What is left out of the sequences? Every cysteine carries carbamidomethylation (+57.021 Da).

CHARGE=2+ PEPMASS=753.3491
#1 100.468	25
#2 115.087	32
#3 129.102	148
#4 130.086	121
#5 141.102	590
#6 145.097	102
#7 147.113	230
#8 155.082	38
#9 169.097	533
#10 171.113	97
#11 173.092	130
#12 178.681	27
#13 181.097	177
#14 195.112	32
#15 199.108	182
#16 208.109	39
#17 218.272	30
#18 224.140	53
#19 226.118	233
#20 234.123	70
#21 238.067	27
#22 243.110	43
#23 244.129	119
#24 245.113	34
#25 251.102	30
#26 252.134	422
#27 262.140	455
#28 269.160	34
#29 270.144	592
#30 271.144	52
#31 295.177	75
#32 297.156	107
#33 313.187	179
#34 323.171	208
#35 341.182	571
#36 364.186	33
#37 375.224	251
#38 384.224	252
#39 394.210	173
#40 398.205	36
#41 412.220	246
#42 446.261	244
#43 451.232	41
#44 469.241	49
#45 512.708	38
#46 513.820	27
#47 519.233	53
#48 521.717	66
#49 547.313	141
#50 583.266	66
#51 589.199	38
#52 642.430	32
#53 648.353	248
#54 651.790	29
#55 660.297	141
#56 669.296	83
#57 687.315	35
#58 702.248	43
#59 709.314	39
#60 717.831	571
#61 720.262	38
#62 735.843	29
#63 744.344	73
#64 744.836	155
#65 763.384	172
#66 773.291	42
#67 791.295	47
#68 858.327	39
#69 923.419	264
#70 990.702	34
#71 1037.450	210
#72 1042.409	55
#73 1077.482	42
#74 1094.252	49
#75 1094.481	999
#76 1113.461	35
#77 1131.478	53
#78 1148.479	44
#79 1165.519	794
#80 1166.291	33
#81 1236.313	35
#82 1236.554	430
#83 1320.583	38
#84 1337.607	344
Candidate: APTAAGNCDTTALDK
Confidence: 99%
Modified residues: only the fixed ones | Chemical formula: C60H100N18O25S | Precursor error: +0.6 ppm | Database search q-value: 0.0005 | Protein: Thiol:disulfide interchange protein (C7S16_4102, A0AAW9CTA6) | Residues: 187-201 | Protein's organism: Burkholderia thailandensis | Neutral mass: 1504.684 Da
Peak annotations: 147.113 y1, 262.140 y2, 375.224 y3, 446.261 y4, 547.313 y5, 648.353 y6, 763.384 y7, 923.419 y8, 1037.450 y9, 519.233 y9 2+, 1094.481 y10, 1165.519 y11, 583.266 y11 2+, 1236.554 y12, 1337.607 y13, 717.831 y14 2+, 169.097 b2, 270.144 b3, 341.182 b4, 412.220 b5, 469.241 b6, 1131.478 b12, 129.102 y1-H2O, 130.086 y1-NH3, 244.129 y2-H2O, 245.113 y2-NH3, 1148.479 y11-NH3, 1320.583 y13-NH3, 660.297 y13-H2O 2+, 709.314 y14-NH3 2+, 252.134 b3-H2O, 323.171 b4-H2O, 394.210 b5-H2O, 451.232 b6-H2O, 1113.461 b12-H2O, 141.102 a2, 313.187 a4, 384.224 a5, 744.344 precursor-H2O 2+, 744.836 precursor-NH3 2+, 145.097 TA-CO internal, 155.082 TA-H2O internal, 171.113 PT-CO internal, 173.092 TA internal, 181.097 PT-H2O internal, 199.108 PT internal, 243.110 AGN internal, 398.205 PTAAG internal

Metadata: The study's record names Homo sapiens and Burkholderia thailandensis. Click reaction with biotin-alkyne and streptavidin enrichment; short SDS-PAGE lane cut into 10 bands, in-gel trypsin digestion; nanoLC C18 coupled to Q Exactive, data-dependent top-15, label-free spectral counting. Cleavage enzyme: trypsin. The instrument used was Q Exactive.